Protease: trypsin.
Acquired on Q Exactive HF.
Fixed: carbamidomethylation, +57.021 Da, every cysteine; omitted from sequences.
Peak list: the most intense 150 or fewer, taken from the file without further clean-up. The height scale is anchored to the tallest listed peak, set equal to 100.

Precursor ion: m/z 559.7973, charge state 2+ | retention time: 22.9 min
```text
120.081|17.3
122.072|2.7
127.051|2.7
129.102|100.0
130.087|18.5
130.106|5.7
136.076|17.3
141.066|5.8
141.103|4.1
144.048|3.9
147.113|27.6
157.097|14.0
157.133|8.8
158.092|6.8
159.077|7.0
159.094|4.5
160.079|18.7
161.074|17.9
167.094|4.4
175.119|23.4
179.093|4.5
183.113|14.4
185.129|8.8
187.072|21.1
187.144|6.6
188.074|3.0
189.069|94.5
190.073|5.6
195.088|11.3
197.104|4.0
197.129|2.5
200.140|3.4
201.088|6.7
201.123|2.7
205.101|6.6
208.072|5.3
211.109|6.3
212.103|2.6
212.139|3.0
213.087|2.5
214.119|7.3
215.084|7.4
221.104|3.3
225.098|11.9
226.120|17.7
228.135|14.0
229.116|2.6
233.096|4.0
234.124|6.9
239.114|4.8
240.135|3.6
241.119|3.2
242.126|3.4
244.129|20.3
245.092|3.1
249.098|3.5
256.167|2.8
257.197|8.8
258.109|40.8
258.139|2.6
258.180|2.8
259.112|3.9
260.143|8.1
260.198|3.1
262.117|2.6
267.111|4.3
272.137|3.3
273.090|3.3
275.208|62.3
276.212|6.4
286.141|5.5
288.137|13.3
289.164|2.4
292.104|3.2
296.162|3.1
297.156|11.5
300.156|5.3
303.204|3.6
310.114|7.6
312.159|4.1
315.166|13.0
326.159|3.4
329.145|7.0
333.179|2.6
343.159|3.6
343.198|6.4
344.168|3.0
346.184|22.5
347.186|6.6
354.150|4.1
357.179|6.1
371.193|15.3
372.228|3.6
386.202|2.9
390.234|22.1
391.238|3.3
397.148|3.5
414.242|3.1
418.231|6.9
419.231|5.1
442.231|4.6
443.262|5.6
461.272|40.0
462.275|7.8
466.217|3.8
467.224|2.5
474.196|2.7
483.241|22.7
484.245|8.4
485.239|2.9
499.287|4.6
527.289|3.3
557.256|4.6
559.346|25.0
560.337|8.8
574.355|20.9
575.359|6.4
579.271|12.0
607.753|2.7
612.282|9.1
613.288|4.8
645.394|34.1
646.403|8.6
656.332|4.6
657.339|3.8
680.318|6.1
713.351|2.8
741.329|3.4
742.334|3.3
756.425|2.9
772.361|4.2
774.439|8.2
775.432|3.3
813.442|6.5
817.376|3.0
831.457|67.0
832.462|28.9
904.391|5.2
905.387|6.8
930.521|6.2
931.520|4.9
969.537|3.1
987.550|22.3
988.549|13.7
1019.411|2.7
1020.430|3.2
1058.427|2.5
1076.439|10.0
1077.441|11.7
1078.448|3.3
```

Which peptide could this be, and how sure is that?
MGVGEAIADKK
P(correct): 0.99
Alternatives: none close

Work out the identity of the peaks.
129.102: y1-H2O
130.087: y1-NH3
130.106: y1-H2O iso1
147.113: y1
161.074: a2
189.069: b2
190.073: b2 iso1
214.119: int GVG
256.167: int AIA
257.197: y2-H2O
258.109: int GEA
258.180: y2-NH3
259.112: int GEA iso1
260.143: a3
275.208: y2
276.212: y2 iso1
286.141: int VGE
288.137: b3
300.156: int IAD
315.166: int ADK
343.159: int GVGE
357.179: int VGEA
371.193: int GEAI
372.228: y3-H2O
390.234: y3
391.238: y3 iso1
443.262: y4-H2O
461.272: y4
462.275: y4 iso1
574.355: y5
575.359: y5 iso1
645.394: y6
646.403: y6 iso1
756.425: y7-H2O
774.439: y7
813.442: y8-H2O
831.457: y8
832.462: y8 iso1
930.521: y9
931.520: y9 iso1
969.537: y10-H2O
987.550: y10
988.549: y10 iso1

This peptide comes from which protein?
Large ribosomal subunit protein uL5 (rplE, B4F1J6, Proteus mirabilis), residues 38 to 48.

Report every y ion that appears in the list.
y1, y2, y3, y4, y5, y6, y7, y8, y9 and y10.

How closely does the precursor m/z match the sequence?
The deviation from the calculated m/z of 559.7973 is -0.1 ppm.

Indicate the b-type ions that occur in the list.
b2 and b3.